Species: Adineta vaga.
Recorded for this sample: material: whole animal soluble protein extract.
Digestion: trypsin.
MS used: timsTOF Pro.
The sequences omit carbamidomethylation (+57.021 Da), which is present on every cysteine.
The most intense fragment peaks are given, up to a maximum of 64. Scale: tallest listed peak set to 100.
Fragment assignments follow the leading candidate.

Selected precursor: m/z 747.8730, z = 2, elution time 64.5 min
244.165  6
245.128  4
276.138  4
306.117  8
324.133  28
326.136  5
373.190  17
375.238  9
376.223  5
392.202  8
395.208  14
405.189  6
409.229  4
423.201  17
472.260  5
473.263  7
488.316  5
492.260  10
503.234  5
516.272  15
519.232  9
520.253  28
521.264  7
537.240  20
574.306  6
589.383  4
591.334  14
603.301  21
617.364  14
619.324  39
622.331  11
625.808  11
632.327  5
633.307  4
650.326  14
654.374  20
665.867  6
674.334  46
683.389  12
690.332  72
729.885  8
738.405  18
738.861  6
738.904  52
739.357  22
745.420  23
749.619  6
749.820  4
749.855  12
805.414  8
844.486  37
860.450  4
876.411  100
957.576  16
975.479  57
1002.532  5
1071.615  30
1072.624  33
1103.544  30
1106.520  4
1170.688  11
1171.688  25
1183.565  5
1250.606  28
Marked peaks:
b2	245.128
internal-PFQ	373.190
b3	392.202
internal-PFQV	472.260
a4	492.260
b4-NH3	503.234
y4	516.272
b4	520.253
y5	603.301
b5	619.324
y10(2+)	625.808
y11(2+)	674.334
y6	690.332
p-H2O(2+)	738.861
p-NH3(2+)	739.357
b6	805.414
y7	876.411
y8	975.479
y9	1103.544
b10	1183.565
y10	1250.606
Matches:
- FPFQVWSSGFHR - confident, 99%
Modifications: none
Precursor mass error: +7.4 ppm
Share of listed intensity explained: 49%
Backbone bonds with an ion: 9 of 11
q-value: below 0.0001
Measured neutral mass: 1493.731 Da
Probable co-eluting peptide: EGHVNIVQELLSR (2+, m/z 747.41): b3 324.133, y3 375.238, b4 423.201, y4 488.316, b5 537.240, y5 617.364, b6 650.326, y6 745.420, y7 844.486, y8 957.576, y9 1071.615, y10 1170.688